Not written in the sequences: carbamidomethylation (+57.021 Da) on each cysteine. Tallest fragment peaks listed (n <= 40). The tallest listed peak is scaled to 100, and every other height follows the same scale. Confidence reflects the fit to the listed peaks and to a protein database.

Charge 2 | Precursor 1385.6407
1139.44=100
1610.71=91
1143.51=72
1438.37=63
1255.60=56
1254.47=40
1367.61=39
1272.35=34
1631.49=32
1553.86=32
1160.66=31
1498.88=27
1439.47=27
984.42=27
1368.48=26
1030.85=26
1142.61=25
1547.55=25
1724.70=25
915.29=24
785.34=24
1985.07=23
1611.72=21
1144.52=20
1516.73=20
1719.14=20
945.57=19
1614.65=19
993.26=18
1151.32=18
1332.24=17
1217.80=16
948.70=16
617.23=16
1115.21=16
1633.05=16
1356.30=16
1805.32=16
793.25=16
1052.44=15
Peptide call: no confident match
Observed mass: 2769.267 Da

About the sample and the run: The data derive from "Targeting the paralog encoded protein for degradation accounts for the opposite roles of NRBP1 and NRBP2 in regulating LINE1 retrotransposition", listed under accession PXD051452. The specimen is from Homo sapiens. The sample: strain: MCF-7; material: cells; extract: immunoprecipitate, in-gel trypsin digest. The protease used was trypsin. The fragment scans are low resolution (about ±0.5 m/z).